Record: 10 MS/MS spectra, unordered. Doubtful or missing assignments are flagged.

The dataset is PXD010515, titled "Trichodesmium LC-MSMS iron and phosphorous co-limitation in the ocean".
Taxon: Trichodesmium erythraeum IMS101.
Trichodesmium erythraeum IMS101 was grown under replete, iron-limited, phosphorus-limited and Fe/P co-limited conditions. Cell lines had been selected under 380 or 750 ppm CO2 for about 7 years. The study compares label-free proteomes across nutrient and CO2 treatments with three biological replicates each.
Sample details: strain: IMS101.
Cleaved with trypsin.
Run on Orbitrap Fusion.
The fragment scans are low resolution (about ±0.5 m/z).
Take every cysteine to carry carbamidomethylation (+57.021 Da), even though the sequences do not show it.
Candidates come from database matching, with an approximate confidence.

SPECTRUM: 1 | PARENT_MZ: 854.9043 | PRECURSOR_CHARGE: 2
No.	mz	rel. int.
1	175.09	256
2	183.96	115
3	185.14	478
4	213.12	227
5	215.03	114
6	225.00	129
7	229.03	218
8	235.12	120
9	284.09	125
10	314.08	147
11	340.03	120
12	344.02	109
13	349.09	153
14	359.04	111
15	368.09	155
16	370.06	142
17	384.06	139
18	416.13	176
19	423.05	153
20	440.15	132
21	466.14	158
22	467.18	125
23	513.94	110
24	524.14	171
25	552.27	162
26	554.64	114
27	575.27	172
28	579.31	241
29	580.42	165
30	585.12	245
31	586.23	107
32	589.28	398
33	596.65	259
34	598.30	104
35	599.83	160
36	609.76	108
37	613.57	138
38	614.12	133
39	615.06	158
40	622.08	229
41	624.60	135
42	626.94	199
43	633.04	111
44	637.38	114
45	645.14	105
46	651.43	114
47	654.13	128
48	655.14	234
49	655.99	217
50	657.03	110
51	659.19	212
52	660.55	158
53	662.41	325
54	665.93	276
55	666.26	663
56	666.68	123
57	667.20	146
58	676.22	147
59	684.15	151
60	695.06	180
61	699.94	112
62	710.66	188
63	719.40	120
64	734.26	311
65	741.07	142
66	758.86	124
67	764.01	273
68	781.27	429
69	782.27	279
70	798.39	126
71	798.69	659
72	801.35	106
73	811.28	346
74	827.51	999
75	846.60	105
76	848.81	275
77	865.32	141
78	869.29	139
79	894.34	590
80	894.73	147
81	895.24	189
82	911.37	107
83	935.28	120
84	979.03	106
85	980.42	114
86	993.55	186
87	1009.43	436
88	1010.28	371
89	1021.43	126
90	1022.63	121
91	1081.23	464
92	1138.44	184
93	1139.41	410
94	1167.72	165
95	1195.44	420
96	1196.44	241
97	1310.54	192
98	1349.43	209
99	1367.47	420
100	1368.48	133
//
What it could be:
* VLEGDGEDLDSLYQR (99%)
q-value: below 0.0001 | Species: Trichodesmium erythraeum | Stretches of unproven order: V1-L2, Y13-Q14
Annotation: 175.09 [y1]; 185.14 [a2]; 213.12 [b2]; 314.08 [a3]; 466.14 [y3]; 579.31 [y4]; 598.30 [y10^2+]; 666.26 [y5]; 781.27 [y6]; 782.27 [y6 isotope]; 894.34 [y7]; 1009.43 [y8]; 1138.44 [y9]; 1195.44 [y10]; 1196.44 [y10 isotope]; 1310.54 [y11]; 1367.47 [y12]; 1368.48 [y12 isotope]

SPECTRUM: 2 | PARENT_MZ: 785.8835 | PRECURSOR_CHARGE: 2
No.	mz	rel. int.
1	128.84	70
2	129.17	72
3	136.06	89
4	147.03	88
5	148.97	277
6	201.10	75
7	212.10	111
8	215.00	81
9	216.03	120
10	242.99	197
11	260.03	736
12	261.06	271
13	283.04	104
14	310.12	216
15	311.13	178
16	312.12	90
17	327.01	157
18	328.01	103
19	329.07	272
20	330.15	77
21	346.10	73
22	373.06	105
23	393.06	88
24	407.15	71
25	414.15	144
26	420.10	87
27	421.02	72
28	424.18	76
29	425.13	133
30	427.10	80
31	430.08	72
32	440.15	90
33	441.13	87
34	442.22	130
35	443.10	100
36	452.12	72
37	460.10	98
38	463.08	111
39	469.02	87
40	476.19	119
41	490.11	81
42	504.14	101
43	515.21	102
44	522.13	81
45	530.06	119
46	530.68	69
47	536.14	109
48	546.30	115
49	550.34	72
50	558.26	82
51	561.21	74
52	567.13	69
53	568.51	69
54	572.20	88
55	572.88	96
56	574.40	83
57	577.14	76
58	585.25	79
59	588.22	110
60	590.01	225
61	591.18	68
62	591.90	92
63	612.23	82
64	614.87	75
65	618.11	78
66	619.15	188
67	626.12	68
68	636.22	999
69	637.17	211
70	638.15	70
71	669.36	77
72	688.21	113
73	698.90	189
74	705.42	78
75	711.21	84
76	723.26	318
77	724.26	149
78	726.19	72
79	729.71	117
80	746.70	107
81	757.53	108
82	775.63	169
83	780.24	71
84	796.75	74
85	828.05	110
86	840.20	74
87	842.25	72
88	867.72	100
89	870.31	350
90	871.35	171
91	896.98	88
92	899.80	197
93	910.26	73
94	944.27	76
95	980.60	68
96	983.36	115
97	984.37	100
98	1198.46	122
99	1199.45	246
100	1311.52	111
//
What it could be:
* MQISQLFSPNDYK (99%)
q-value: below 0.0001 | Species: Trichodesmium erythraeum | Stretches of unproven order: M1-Q2, P9-N10
Annotation: 129.17 [y1-H2O]; 136.06 [imm Y]; 147.03 [y1]; 242.99 [b2-NH3]; 260.03 [b2]; 310.12 [y2]; 373.06 [b3]; 407.15 [y3-H2O]; 425.13 [y3]; 442.22 [b4-H2O]; 460.10 [b4]; 522.13 [y4-NH3]; 588.22 [b5]; 636.22 [y5]; 637.17 [y5 isotope]; 723.26 [y6]; 724.26 [y6 isotope]; 870.31 [y7]; 871.35 [y7 isotope]; 983.36 [y8]; 1198.46 [y10]; 1311.52 [y11]

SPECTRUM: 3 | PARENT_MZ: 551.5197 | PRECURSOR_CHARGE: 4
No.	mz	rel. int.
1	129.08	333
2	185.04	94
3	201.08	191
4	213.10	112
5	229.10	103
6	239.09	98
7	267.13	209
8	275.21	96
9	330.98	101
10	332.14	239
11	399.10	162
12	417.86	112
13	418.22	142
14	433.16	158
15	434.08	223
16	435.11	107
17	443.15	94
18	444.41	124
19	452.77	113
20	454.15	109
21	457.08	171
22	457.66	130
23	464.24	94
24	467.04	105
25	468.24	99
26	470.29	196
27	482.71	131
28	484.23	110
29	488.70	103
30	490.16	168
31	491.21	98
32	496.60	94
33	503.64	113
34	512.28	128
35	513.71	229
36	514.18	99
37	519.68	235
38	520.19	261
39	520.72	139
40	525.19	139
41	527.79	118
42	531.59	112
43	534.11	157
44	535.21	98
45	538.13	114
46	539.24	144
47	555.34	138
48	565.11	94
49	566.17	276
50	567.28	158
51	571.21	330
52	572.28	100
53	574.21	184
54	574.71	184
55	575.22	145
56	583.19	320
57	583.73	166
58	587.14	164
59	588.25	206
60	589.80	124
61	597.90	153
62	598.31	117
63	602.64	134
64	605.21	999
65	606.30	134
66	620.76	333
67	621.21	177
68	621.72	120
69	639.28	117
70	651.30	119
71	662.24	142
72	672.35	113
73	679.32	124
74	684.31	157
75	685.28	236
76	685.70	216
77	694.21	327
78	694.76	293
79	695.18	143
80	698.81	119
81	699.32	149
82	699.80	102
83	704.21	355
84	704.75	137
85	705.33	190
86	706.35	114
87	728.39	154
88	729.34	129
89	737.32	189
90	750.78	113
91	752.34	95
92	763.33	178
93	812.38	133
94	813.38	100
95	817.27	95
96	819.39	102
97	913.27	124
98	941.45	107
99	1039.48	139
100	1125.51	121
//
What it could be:
* HEAEVLKDQDPEQLHQMR (99%)
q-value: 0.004 | Species: Trichodesmium erythraeum | Stretches of unproven order: H1-E2, A3-E4, D8-D10, Q16-R18
Annotation: 239.09 [a2]; 267.13 [b2]; 434.08 [y3]; 467.04 [b4]; 566.17 [b5]; 571.21 [y4]; 572.28 [y4 isotope]; 583.19 [b10^2+]; 679.32 [b6]; 684.31 [y5]; 698.81 [y11^2+]; 812.38 [y6]; 819.39 [y13^2+]; 941.45 [y7]

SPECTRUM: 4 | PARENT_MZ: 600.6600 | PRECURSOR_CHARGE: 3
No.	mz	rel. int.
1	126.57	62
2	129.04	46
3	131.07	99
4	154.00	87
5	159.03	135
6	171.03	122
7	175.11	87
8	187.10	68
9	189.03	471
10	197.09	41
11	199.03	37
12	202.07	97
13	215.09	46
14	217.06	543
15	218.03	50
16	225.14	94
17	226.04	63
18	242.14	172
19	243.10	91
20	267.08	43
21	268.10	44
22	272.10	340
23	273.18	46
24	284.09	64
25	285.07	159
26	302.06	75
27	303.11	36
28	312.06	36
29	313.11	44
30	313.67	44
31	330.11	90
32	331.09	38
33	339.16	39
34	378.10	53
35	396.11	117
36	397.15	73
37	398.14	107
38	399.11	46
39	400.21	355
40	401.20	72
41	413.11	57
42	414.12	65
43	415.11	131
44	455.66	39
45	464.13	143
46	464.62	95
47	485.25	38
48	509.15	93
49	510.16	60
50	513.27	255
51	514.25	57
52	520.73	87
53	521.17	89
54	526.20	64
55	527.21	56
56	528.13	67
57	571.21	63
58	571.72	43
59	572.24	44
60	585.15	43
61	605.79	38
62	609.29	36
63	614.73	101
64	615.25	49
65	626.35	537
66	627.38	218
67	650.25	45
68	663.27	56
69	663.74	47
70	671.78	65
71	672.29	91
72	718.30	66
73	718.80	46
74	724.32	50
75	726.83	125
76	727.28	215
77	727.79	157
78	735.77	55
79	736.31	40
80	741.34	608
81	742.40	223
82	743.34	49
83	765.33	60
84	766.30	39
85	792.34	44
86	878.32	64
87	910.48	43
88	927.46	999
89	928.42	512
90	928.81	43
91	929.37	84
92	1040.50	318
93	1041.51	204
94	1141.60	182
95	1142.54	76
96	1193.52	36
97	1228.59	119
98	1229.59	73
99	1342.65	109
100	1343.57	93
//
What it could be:
* SELQNSTIWDLIKPR (99%)
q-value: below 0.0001 | Species: Trichodesmium erythraeum | Stretches of unproven order: S1-E2
Annotation: 159.03 [imm W]; 175.11 [y1]; 189.03 [a2]; 199.03 [b2-H2O]; 217.06 [b2]; 272.10 [y2]; 302.06 [a3]; 312.06 [b3-H2O]; 313.67 [y5^2+]; 330.11 [b3]; 400.21 [y3]; 401.20 [y3 isotope]; 464.13 [y7^2+]; 513.27 [y4]; 514.25 [y4 isotope]; 520.73 [y8^2+]; 609.29 [y5-NH3]; 614.73 [y10^2+]; 626.35 [y5]; 627.38 [y5 isotope]; 672.29 [y11^2+]; 724.32 [y6-NH3]; 726.83 [y12-H2O^2+]; 735.77 [y12^2+]; 741.34 [y6]; 742.40 [y6 isotope]; 792.34 [y13^2+]; 910.48 [y7-NH3]; 927.46 [y7]; 928.42 [y7 isotope]; 1040.50 [y8]; 1041.51 [y8 isotope]; 1141.60 [y9]; 1142.54 [y9 isotope]; 1228.59 [y10]; 1229.59 [y10 isotope]; 1342.65 [y11]; 1343.57 [y11 isotope]

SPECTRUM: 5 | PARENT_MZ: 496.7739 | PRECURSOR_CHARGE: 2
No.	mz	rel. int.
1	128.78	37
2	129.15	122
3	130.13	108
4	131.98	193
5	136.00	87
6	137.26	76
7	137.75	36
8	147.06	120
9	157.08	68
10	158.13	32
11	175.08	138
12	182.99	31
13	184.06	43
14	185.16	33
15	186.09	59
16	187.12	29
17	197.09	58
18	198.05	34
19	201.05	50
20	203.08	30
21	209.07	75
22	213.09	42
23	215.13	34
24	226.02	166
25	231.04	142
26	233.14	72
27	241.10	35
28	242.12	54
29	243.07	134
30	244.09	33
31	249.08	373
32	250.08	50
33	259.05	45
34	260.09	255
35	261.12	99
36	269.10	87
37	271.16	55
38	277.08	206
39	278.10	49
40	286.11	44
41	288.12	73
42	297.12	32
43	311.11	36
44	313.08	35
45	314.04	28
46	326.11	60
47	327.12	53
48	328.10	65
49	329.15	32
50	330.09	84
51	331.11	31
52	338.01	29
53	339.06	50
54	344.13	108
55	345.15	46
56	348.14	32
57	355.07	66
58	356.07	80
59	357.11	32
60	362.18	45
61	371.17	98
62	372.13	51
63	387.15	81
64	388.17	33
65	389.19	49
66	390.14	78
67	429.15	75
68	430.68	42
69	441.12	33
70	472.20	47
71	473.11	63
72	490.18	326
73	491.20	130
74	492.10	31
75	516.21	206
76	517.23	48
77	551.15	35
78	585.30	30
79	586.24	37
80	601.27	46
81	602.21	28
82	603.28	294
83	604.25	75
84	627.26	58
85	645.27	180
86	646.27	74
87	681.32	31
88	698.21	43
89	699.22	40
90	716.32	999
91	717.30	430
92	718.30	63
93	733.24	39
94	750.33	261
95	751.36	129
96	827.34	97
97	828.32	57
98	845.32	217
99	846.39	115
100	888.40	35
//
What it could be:
* NQFITEIK (99%)
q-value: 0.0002 | Species: Trichodesmium erythraeum | Stretches of unproven order: N1-Q2
Annotation: 147.06 [y1]; 226.02 [b2-NH3]; 242.12 [y2-H2O]; 243.07 [b2]; 260.09 [y2]; 362.18 [a3]; 371.17 [y3-H2O]; 389.19 [y3]; 390.14 [b3]; 472.20 [y4-H2O]; 490.18 [y4]; 491.20 [y4 isotope]; 585.30 [y5-H2O]; 603.28 [y5]; 716.32 [b6-NH3]; 717.30 [b6-NH3 isotope]; 733.24 [b6]; 750.33 [y6]; 751.36 [y6 isotope]; 846.39 [b7]

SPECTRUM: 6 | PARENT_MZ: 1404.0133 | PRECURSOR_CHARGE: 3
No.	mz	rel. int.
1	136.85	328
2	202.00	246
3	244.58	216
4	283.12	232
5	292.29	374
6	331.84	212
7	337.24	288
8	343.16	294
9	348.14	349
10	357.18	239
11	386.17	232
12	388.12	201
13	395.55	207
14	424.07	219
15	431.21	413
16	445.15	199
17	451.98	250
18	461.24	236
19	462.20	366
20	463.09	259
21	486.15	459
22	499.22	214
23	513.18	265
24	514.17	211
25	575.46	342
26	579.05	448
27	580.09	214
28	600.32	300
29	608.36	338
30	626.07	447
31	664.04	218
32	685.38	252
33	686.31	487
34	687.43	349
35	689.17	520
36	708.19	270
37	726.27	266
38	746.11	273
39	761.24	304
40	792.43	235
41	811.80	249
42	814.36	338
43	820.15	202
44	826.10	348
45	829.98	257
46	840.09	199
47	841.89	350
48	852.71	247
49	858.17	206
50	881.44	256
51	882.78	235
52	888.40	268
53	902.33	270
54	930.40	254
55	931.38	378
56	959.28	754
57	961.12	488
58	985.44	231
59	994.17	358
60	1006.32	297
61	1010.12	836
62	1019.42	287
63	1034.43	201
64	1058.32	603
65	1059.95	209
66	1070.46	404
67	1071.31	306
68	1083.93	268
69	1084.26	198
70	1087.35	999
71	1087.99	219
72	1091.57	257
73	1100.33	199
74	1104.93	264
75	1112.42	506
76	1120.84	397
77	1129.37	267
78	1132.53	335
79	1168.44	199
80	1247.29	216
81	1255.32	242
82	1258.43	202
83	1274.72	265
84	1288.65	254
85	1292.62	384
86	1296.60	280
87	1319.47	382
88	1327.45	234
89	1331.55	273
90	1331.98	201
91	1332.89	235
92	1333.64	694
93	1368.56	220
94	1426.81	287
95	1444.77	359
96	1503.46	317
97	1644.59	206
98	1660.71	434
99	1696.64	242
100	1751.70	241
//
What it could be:
* SLFNLQEQGITDVDGDNTSLQITQFNPFQGVNNIEGEK (60%)
* another sequence or form (40%)
Annotation: 348.14 [b3]; 462.20 [y4 or b4]; 689.17 [y6]; 902.33 [y8]; 959.28 [y9]; 1087.35 [y10]; 1112.42 [b10-H2O]; 1129.37 [b21-H2O^2+]; 1132.53 [y20^2+]; 1331.55 [y12]

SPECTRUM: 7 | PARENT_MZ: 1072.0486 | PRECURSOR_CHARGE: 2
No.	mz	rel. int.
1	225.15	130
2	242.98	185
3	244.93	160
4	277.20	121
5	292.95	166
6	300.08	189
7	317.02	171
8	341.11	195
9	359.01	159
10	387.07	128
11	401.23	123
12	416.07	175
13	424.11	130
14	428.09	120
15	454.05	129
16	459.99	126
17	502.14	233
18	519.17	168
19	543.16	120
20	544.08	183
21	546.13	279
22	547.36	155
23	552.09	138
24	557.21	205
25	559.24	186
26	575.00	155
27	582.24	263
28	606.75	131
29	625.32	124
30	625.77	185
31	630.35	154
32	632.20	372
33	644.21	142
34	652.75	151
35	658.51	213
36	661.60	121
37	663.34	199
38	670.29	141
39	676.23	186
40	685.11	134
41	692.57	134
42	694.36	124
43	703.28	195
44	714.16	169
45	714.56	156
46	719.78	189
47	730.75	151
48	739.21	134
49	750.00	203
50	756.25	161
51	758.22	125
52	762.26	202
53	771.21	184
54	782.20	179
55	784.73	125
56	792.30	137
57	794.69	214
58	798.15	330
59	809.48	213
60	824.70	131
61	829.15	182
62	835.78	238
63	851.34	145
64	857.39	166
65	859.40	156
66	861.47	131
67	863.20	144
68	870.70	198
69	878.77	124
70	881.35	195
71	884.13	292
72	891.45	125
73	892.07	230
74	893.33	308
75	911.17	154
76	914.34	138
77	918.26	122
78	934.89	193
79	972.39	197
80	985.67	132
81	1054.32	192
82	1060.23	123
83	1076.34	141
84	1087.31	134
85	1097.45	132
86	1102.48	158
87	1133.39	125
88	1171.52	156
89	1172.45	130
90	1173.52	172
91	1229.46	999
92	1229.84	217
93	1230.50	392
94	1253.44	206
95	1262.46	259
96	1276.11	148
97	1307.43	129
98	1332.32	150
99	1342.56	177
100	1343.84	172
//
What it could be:
* AVELMQELGAEIQVISCPR (99%)
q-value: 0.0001 | Species: Trichodesmium erythraeum | Stretches of unproven order: A1-E3, L4-M5, Q6-E7, G9-E11, Q13-V14, S16-R19
Annotation: 300.08 [b3]; 502.14 [y4-NH3]; 519.17 [y4]; 544.08 [b5]; 632.20 [y5]; 644.21 [a6]; 859.40 [y7]; 914.34 [b8]; 972.39 [y8]; 1171.52 [b11]; 1229.46 [y11]; 1342.56 [y12]

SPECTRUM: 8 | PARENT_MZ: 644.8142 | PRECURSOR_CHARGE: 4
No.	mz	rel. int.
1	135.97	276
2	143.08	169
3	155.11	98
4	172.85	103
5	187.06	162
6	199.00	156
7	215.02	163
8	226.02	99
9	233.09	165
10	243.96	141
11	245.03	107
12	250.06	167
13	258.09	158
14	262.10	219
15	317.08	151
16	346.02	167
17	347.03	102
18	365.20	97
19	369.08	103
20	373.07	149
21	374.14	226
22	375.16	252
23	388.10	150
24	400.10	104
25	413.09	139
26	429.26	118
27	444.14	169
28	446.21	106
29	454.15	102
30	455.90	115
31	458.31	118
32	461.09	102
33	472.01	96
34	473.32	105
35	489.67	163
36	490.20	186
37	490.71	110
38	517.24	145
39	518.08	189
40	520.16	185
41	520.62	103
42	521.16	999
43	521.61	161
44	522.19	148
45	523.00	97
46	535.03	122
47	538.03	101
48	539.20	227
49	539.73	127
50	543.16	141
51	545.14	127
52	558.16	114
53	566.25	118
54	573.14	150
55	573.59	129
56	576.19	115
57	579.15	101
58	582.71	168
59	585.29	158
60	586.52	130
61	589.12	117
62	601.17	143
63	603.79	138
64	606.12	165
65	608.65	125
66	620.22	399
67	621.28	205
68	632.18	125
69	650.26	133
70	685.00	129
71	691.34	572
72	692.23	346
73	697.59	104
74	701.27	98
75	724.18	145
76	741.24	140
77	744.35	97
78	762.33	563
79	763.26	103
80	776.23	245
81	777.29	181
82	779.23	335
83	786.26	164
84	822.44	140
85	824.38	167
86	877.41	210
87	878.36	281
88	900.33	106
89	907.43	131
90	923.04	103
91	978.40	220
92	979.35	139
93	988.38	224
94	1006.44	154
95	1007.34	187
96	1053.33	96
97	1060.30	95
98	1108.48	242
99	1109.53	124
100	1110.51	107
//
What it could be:
* NYKEPFQAVSSSMTEDAAVFGGLK (99%)
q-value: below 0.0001 | Species: Trichodesmium erythraeum | Stretches of unproven order: N1-P5, S11-T14, G22-K24
Annotation: 135.97 [imm Y]; 250.06 [a2]; 317.08 [y3]; 374.14 [y4]; 388.10 [b3-H2O]; 454.15 [b7^2+]; 489.67 [b8^2+]; 518.08 [b4-NH3]; 521.16 [y5]; 539.20 [b9^2+]; 582.71 [b10^2+]; 620.22 [y6]; 621.28 [y6 isotope]; 632.18 [b5]; 691.34 [y7]; 744.35 [y8-H2O]; 762.33 [y8]; 763.26 [y8 isotope]; 779.23 [b6]; 877.41 [y9]; 907.43 [b7]; 978.40 [b8]; 979.35 [b8 isotope]; 988.38 [y10-H2O]; 1006.44 [y10]

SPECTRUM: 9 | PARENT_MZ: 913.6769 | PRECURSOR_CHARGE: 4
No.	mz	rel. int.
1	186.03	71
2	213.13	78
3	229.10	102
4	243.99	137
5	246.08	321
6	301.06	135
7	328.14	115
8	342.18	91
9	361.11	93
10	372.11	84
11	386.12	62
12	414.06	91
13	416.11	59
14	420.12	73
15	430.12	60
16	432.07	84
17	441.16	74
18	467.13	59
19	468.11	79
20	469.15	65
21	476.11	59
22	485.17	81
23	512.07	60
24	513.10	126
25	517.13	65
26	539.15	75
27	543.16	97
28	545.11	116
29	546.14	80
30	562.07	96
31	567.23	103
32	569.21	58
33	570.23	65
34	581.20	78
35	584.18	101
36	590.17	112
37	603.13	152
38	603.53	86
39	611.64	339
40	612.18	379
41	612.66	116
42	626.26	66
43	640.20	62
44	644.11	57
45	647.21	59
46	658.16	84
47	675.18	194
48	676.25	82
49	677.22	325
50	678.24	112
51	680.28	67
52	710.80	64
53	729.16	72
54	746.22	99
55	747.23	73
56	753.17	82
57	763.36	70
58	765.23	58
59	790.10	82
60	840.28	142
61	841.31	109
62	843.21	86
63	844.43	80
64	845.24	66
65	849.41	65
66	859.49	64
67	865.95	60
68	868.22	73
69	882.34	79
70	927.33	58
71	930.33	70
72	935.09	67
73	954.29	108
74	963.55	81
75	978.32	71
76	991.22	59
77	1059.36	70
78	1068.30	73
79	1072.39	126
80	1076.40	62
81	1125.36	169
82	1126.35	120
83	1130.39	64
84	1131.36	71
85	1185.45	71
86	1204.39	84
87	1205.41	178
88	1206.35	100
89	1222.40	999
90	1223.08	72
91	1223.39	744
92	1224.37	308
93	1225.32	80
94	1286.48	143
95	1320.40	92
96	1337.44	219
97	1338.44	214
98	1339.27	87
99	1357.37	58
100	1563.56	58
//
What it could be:
* DQGFNLANSEAGSTIANADLVLIDPGNNYSNDDAR (99%)
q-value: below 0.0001 | Species: Trichodesmium erythraeum | Stretches of unproven order: D1-Q2, F4-N5, N8-E10, A11-V21, A34-R35
Annotation: 229.10 [y2-NH3]; 243.99 [b2]; 246.08 [y2]; 301.06 [b3]; 361.11 [y3]; 420.12 [a4]; 430.12 [b4-H2O]; 476.11 [y4]; 545.11 [b5-NH3]; 562.07 [b5]; 590.17 [y5]; 612.18 [y11^2+]; 647.21 [a6]; 658.16 [b6-NH3]; 675.18 [b6]; 676.25 [b6 isotope]; 677.22 [y6]; 678.24 [y6 isotope]; 729.16 [b7-NH3]; 746.22 [b7]; 840.28 [y7]; 954.29 [y8]; 1059.36 [b10-NH3]; 1068.30 [y9]; 1076.40 [b10]; 1125.36 [y10]; 1126.35 [y10 isotope]; 1204.39 [b12 or y11-H2O]; 1205.41 [y11-NH3]; 1206.35 [y11-NH3 isotope]; 1222.40 [y11]; 1320.40 [y12-NH3]; 1337.44 [y12]; 1338.44 [y12 isotope]; 1563.56 [y14]

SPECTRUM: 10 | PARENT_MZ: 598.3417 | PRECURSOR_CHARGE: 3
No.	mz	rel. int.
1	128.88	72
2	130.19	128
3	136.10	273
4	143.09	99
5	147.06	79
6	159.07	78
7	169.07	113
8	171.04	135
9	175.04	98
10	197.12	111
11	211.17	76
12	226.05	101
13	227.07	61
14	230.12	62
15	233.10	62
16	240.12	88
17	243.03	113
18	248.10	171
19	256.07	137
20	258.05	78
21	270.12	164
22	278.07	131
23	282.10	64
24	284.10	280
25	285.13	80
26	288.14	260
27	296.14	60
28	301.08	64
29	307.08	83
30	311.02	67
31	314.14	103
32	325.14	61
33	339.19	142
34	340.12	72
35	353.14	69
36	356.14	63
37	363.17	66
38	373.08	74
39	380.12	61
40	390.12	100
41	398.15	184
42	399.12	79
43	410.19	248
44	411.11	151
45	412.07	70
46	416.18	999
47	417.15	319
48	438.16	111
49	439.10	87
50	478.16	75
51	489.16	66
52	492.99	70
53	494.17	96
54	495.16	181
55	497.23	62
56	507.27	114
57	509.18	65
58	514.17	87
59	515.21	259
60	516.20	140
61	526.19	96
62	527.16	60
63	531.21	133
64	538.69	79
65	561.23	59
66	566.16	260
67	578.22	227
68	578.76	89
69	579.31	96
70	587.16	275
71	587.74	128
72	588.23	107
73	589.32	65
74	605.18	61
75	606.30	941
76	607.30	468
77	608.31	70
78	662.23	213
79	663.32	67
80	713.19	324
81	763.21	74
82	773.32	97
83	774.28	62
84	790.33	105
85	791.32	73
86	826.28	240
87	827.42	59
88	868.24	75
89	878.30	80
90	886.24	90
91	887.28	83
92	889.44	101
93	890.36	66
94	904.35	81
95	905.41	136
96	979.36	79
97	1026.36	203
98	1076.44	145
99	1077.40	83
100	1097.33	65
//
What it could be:
* KPIAPVPWNQFVPATK (99%)
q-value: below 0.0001 | Species: Trichodesmium erythraeum | Stretches of unproven order: K1-P2, P7-W8, P13-A14
Annotation: 147.06 [y1]; 159.07 [imm W]; 226.05 [b2]; 230.12 [y2-H2O]; 248.10 [y2]; 258.05 [y5^2+]; 301.08 [y3-H2O]; 339.19 [b3]; 398.15 [y4-H2O]; 410.19 [b4]; 416.18 [y4]; 417.15 [y4 isotope]; 489.16 [b5-H2O]; 497.23 [y5-H2O]; 507.27 [b5]; 515.21 [y5]; 566.16 [b10^2+]; 606.30 [b6]; 607.30 [b6 isotope]; 662.23 [y6]; 663.32 [y6 isotope]; 773.32 [b14^2+ or y7-NH3]; 790.33 [y7]; 889.44 [b8]; 890.36 [b8 isotope]; 904.35 [y8]